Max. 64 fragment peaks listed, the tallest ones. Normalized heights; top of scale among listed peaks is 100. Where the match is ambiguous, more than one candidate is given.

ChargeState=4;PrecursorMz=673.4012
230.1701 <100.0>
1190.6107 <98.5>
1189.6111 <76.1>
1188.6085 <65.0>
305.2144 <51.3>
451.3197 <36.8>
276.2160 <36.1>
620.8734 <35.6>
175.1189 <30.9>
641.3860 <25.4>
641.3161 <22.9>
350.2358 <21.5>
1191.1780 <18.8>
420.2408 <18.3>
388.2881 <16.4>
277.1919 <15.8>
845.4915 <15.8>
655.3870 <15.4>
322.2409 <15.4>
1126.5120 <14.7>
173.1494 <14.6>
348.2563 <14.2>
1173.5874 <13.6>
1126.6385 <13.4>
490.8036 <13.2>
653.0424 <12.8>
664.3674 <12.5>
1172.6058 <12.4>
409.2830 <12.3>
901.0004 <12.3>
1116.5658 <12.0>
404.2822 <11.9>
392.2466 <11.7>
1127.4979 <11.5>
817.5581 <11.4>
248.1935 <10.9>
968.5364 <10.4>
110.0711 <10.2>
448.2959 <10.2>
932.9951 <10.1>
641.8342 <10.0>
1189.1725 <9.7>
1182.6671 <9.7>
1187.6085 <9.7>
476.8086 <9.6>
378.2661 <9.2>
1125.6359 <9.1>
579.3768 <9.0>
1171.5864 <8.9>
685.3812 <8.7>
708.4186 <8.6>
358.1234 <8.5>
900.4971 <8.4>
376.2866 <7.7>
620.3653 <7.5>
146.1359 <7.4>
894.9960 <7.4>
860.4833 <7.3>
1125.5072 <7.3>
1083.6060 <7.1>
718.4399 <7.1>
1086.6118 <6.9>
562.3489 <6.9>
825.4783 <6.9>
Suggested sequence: [TMTpro]-TK[TMTpro]EDEK[TMTpro]DDK[TMTpro]PIR (prob. 60%)
Labelled peaks:
230.1701 <100.0> unknown
1190.6107 <98.5> unknown
1189.6111 <76.1> unknown
1188.6085 <65.0> unknown
305.2144 <51.3> whole tag
451.3197 <36.8> unknown
276.2160 <36.1> unknown
620.8734 <35.6> unknown
175.1189 <30.9> y1
641.3860 <25.4> unknown
641.3161 <22.9> unknown
350.2358 <21.5> unknown
1191.1780 <18.8> unknown
420.2408 <18.3> unknown
388.2881 <16.4> unknown
277.1919 <15.8> unknown
845.4915 <15.8> unknown
655.3870 <15.4> unknown
322.2409 <15.4> unknown
1126.5120 <14.7> unknown
173.1494 <14.6> unknown
348.2563 <14.2> unknown
1173.5874 <13.6> unknown
1126.6385 <13.4> unknown
490.8036 <13.2> unknown
653.0424 <12.8> unknown
664.3674 <12.5> unknown
1172.6058 <12.4> unknown
409.2830 <12.3> y4++
901.0004 <12.3> unknown
1116.5658 <12.0> unknown
404.2822 <11.9> unknown
392.2466 <11.7> unknown
1127.4979 <11.5> unknown
817.5581 <11.4> y4
248.1935 <10.9> unknown
968.5364 <10.4> unknown
110.0711 <10.2> unknown
448.2959 <10.2> unknown
932.9951 <10.1> unknown
641.8342 <10.0> unknown
1189.1725 <9.7> unknown
1182.6671 <9.7> unknown
1187.6085 <9.7> unknown
476.8086 <9.6> unknown
378.2661 <9.2> a1
1125.6359 <9.1> unknown
579.3768 <9.0> unknown
1171.5864 <8.9> unknown
685.3812 <8.7> unknown
708.4186 <8.6> unknown
358.1234 <8.5> unknown
900.4971 <8.4> unknown
376.2866 <7.7> unknown
620.3653 <7.5> unknown
146.1359 <7.4> unknown
894.9960 <7.4> unknown
860.4833 <7.3> unknown
1125.5072 <7.3> unknown
1083.6060 <7.1> unknown
718.4399 <7.1> unknown
1086.6118 <6.9> unknown
562.3489 <6.9> unknown
825.4783 <6.9> unknown

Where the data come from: The material is from Homo sapiens. Cleavage enzyme: trypsin. Precursors were fragmented using HCD; instrument: Orbitrap Exploris 480.